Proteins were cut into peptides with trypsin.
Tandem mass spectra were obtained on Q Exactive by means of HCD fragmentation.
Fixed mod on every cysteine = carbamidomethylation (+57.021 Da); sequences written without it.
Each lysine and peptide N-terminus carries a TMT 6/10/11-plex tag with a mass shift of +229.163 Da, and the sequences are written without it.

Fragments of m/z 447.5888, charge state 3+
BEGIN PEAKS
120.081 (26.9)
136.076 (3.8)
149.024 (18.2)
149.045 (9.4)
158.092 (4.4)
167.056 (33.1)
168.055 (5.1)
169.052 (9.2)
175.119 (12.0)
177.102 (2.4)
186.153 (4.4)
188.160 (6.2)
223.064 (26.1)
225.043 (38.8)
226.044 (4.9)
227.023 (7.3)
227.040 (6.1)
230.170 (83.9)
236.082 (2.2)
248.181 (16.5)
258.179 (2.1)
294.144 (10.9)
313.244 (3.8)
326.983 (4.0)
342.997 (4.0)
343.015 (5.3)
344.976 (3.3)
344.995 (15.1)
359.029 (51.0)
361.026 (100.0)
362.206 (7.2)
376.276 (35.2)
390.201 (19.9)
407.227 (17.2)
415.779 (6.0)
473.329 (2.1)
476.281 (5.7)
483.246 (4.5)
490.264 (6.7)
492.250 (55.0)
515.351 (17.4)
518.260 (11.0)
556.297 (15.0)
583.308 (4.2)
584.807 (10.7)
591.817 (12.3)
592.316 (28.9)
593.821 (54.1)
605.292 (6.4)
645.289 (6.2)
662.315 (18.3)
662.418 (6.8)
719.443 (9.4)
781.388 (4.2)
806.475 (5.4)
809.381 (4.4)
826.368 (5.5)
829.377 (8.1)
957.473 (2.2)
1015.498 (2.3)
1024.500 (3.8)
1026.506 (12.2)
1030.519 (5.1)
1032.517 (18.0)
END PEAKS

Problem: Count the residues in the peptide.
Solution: Number of residues: 7.

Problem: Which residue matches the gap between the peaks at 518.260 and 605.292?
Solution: Here the gap is 87.032, a match for serine (S) with its residue mass of 87.032.

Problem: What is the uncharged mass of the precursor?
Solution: It is 1339.745 Da, since (m/z − 1.00728) × 3 gives that value.

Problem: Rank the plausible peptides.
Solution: CQSGFRK
Match confidence: 0.99

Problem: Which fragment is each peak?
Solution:
120.081: Imm-F
230.170: whole tag
258.179: y2-NH3(2+)
362.206: a1
376.276: y1
390.201: b1
476.281: y6(2+)
483.246: b6(2+)
490.264: a2
515.351: y2-NH3
518.260: b2
605.292: b3
645.289: b4-NH3
662.315: b4
662.418: y3-NH3
719.443: y4-NH3
781.388: a5
806.475: y5-NH3
809.381: b5